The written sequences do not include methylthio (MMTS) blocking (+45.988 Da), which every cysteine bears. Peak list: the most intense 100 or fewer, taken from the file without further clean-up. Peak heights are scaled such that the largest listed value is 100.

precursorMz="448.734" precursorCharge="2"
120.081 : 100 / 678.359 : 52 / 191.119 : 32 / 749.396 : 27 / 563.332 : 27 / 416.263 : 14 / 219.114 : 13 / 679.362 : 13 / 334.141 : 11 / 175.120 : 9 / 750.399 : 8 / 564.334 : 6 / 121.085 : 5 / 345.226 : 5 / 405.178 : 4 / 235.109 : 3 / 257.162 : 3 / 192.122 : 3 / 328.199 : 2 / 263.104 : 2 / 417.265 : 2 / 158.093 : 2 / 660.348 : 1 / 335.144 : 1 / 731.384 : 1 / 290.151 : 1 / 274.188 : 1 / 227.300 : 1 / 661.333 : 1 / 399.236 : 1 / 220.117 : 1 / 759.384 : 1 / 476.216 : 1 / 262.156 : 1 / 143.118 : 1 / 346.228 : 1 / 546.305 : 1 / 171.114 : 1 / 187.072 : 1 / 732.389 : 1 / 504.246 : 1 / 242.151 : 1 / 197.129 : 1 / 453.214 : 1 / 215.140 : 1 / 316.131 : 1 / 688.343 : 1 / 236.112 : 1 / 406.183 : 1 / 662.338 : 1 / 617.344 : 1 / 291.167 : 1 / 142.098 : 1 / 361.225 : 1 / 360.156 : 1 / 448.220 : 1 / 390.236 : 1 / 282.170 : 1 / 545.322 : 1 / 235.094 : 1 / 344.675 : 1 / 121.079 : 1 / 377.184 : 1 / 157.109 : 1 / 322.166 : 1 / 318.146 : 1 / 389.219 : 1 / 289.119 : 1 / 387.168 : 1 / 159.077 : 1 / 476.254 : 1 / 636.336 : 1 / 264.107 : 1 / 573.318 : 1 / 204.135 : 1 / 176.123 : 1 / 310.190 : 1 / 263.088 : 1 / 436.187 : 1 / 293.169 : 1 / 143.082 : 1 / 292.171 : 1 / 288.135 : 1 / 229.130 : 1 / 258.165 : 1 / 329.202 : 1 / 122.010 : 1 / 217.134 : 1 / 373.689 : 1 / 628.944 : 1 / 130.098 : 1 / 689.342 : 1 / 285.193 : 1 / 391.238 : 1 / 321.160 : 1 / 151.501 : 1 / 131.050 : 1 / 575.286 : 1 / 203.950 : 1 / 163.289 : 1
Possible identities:
- FADFAAVR (99%)
Molecular formula: C42H61N11O11; Bonds covered: 7 of 7; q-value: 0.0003; Protein: Phragmoplastin DRP1C (DRP1C, Q8LF21); Location: 98-105; Precursor neutral mass: 895.453 Da; Residues the ladder does not order: none
Fragment assignments:
y(1): 175.12
y(2): 274.19
y(3): 345.23
y(4): 416.26
y(5): 563.33
y(5) 2+: 282.17
y(6): 678.36
y(7): 749.40
b(2): 219.11
b(3): 334.14
y(1)-H2O: 157.11
y(1)-NH3: 158.09
y(2)-NH3: 257.16
y(3)-NH3: 328.20
y(4)-NH3: 399.24
y(5)-NH3: 546.31
y(6)-H2O: 660.35
y(6)-NH3: 661.33
y(7)-H2O: 731.38
b(3)-H2O: 316.13
a(2): 191.12
int(AA): 143.08
int(AV-CO): 143.12
int(AD-CO): 159.08
int(AV): 171.11
int(AD): 187.07
int(DF-CO): 235.11
int(AAV): 242.15
int(DF): 263.10
int(FAA): 290.15
int(FAAV): 389.22
int(ADFA): 405.18
Imm-F: 120.08
Imm-F isotope: 121.09
y(1) isotope: 176.12
a(2) isotope: 192.12
b(2) isotope: 220.12
int(DF-CO) isotope: 236.11
y(2)-NH3 isotope: 258.17
int(DF) isotope: 264.11
y(3)-NH3 isotope: 329.20
b(3) isotope: 335.14
y(3) isotope: 346.23
int(ADFA) isotope: 406.18
y(4) isotope: 417.27
y(5) isotope: 564.33
y(6)-NH3 isotope: 662.34
y(6) isotope: 679.36
y(7)-H2O isotope: 732.39
y(7) isotope: 750.40

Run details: The biological material was derived from Arabidopsis thaliana. Digestion enzyme: trypsin. Tandem mass spectra were obtained on Orbitrap Exploris 480 by means of HCD fragmentation.